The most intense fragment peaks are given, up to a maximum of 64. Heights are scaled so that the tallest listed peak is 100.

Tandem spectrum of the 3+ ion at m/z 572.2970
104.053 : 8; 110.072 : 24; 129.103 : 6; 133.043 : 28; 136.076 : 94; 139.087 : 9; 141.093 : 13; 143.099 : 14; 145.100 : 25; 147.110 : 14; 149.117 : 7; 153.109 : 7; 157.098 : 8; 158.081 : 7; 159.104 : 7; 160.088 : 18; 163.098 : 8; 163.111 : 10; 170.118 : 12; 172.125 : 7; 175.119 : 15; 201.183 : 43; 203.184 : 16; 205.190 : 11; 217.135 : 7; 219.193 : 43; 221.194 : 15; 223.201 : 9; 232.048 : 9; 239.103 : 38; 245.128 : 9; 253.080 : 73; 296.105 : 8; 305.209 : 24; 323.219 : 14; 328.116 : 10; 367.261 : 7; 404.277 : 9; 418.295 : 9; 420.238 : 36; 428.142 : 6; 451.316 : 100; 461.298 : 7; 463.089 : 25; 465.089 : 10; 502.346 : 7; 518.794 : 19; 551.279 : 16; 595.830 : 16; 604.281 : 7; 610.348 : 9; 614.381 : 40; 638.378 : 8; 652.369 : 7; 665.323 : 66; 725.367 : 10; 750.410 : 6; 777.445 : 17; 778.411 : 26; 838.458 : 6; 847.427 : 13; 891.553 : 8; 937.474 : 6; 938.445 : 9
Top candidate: [+304.2054]-DMNLC[+57.0215]YYK[+304.2054]
Est. probability: 0.99
Next best: none in contention
Modifications: an iTRAQ 8-plex tag on the N-terminus, carbamidomethylation on C5 and an iTRAQ 8-plex tag on K8
Error: +0.7 ppm
Source protein: PH domain-containing protein (C7M84_011497, A0A423T189)
Protein positions: 368-375
Organism: Penaeus vannamei
Ion assignments:
104.053 : 8 <imm(M)>; 110.072 : 24 <?>; 129.103 : 6 <?>; 133.043 : 28 <imm(C(cam))>; 136.076 : 94 <imm(Y)>; 139.087 : 9 <?>; 141.093 : 13 <?>; 143.099 : 14 <?>; 145.100 : 25 <?>; 147.110 : 14 <?>; 149.117 : 7 <?>; 153.109 : 7 <?>; 157.098 : 8 <?>; 158.081 : 7 <?>; 159.104 : 7 <?>; 160.088 : 18 <?>; 163.098 : 8 <?>; 163.111 : 10 <?>; 170.118 : 12 <?>; 172.125 : 7 <?>; 175.119 : 15 <?>; 201.183 : 43 <?>; 203.184 : 16 <?>; 205.190 : 11 <?>; 217.135 : 7 <?>; 219.193 : 43 <?>; 221.194 : 15 <?>; 223.201 : 9 <?>; 232.048 : 9 <?>; 239.103 : 38 <?>; 245.128 : 9 <?>; 253.080 : 73 <?>; 296.105 : 8 <?>; 305.209 : 24 <?>; 323.219 : 14 <?>; 328.116 : 10 <?>; 367.261 : 7 <?>; 404.277 : 9 <?>; 418.295 : 9 <?>; 420.238 : 36 <b_1>; 428.142 : 6 <?>; 451.316 : 100 <y_1>; 461.298 : 7 <?>; 463.089 : 25 <?>; 465.089 : 10 <?>; 502.346 : 7 <?>; 518.794 : 19 <?>; 551.279 : 16 <b_2>; 595.830 : 16 <?>; 604.281 : 7 <?>; 610.348 : 9 <?>; 614.381 : 40 <y_2>; 638.378 : 8 <?>; 652.369 : 7 <?>; 665.323 : 66 <b_3>; 725.367 : 10 <?>; 750.410 : 6 <a_4>; 777.445 : 17 <y_3>; 778.411 : 26 <b_4>; 838.458 : 6 <?>; 847.427 : 13 <?>; 891.553 : 8 <?>; 937.474 : 6 <y_4>; 938.445 : 9 <b_5>

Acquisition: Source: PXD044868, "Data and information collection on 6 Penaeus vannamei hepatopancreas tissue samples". The analysed material came from Penaeus vannamei. Sample conditions: material: hepatopancreas; treatment: white spot syndrome virus infection; time: 12 h post infection. Digestion enzyme: trypsin. Acquisition was done on Q Exactive HF.